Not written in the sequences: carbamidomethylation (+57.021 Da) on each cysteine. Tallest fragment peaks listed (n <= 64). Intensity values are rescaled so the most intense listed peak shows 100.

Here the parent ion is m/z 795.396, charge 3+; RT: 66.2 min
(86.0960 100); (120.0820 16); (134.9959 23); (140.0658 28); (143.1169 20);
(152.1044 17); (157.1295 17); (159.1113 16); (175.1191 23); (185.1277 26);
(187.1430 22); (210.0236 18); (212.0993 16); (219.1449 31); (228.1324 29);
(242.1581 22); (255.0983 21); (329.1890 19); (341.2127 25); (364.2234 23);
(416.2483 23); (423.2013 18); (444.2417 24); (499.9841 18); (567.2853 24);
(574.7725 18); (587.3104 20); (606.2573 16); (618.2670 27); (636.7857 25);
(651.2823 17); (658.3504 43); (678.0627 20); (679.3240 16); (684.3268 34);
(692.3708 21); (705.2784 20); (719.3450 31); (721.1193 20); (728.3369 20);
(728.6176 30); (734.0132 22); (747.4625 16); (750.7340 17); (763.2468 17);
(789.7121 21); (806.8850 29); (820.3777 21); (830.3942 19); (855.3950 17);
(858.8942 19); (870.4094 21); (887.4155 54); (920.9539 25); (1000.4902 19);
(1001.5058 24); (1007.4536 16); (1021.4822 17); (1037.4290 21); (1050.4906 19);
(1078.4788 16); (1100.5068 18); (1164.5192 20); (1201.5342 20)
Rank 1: ALTGTTTVDSGSASILGGDPTAVDR, carrying a sodium ion in place of a proton (+21.982 Da) at an undetermined site
Chance of being right: 0.40
Neutral mass: 2383.166 Da
Fragment annotation: 86.10 = imm L/I, 887.42 = y9, 658.35 = y6, 228.13 = internal-LGG, 185.13 = b2, 444.24 = b5, 416.25 = a5, 175.12 = y1, 734.01 = y23(3+), 789.71 = prec-17(3+), 820.38 = y17(2+), 1000.49 = y10, 830.39 = y8, 1100.51 = y23(2+), 1021.48 = y21(2+)

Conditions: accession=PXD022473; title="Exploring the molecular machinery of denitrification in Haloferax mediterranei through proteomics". Taxon: Haloferax mediterranei ATCC 33500. Peptides were produced with trypsin as the protease. Fragmentation = CID.